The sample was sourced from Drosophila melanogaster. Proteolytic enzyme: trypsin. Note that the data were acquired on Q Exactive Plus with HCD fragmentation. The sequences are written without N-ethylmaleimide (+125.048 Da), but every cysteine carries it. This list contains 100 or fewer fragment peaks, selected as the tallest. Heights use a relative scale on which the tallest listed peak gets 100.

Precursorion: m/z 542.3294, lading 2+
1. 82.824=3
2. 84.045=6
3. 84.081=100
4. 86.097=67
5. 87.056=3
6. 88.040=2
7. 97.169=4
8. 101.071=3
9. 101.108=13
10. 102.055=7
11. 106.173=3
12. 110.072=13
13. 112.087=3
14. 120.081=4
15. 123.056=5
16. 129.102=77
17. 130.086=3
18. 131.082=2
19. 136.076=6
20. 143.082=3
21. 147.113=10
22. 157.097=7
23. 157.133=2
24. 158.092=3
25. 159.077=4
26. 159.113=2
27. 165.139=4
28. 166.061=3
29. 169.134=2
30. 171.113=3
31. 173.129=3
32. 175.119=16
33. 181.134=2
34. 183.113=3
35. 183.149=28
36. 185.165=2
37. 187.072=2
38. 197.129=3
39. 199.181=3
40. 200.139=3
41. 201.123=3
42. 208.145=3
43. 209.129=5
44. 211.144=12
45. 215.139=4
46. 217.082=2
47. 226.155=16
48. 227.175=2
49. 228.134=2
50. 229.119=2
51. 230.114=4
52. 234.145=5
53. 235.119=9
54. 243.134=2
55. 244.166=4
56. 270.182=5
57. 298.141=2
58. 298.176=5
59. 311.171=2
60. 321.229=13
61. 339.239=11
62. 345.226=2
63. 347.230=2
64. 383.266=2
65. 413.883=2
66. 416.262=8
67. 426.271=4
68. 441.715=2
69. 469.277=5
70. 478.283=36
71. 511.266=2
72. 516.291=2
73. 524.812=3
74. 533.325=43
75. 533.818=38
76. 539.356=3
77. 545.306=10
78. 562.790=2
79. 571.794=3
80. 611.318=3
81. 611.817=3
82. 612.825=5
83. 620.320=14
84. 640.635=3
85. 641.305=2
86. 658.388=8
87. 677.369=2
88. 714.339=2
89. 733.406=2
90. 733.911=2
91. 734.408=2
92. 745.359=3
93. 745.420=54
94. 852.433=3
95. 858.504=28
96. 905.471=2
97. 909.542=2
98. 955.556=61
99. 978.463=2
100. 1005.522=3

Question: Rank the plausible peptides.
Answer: KPISLEAAVR (99%)

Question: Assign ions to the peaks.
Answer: 84.081: immonium K-NH3, 86.097: immonium L/I, 955.556: y9, 745.420: y7, 533.325: precursor-H2O++, 533.818: precursor-NH3++, 478.283: y9++, 858.504: y8, 183.149: internal PI-CO, 226.155: b2, 175.119: y1, 101.108: a1, 321.229: b3-H2O, 211.144: internal PI, 339.239: b3, 545.306: y5, 658.388: y6, 416.262: y4, 102.055: immonium E, 84.045: immonium E-H2O, 469.277: y9-H2O++, 298.176: internal PIS, 270.182: b5++, 209.129: b2-NH3, 215.139: internal LE-CO, 426.271: b4, 208.145: b2-H2O, 171.113: internal AV, 201.123: internal IS, 112.087: immonium R-NH3, 173.129: internal IS-CO, 539.356: b5, 143.082: internal AA, 158.092: y1-NH3, 183.113: internal IS-H2O, 909.542: b9, 345.226: y3, 243.134: internal LE

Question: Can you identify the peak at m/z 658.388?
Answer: That peak, m/z 658.388, is y6: the last 6 residues (LEAAVR), charge 1+.

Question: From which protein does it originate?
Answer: Short stop, isoform H (shot, A1Z9J3), residues 3825 to 3834.